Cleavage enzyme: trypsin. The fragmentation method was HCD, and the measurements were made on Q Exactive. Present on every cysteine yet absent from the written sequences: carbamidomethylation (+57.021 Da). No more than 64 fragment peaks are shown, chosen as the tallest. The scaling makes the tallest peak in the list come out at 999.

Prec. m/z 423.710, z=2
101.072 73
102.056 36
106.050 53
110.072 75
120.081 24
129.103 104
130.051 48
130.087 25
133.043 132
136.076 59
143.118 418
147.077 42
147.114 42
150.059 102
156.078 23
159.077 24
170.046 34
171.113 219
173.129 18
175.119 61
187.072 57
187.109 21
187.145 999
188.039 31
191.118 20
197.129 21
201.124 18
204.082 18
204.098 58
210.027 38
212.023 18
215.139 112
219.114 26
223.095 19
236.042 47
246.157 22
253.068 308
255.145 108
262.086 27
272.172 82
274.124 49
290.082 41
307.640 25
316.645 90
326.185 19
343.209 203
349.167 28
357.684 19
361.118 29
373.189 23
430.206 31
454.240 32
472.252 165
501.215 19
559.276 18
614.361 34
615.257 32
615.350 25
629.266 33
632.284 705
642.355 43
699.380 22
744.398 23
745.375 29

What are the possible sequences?
TLCEAPR, almost certain

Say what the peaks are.
immonium E	102.06
immonium C(cam)	133.04
y1	175.12
a2	187.15
b2-H2O	197.13
b2	215.14
y2-NH3	255.15
internal CE-CO	262.09
y2	272.17
internal LC	274.12
internal CE	290.08
y5-H2O++	307.64
y5++	316.65
y3-NH3	326.19
y3	343.21
internal CEA	361.12
y6++	373.19
y4-H2O	454.24
y4	472.25
y5-NH3	615.26
y5	632.28

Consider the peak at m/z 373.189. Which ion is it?
m/z 373.189 is due to y6++, that is, the last 6 residues (LCEAPR), charge 2+.

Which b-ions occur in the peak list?
b2.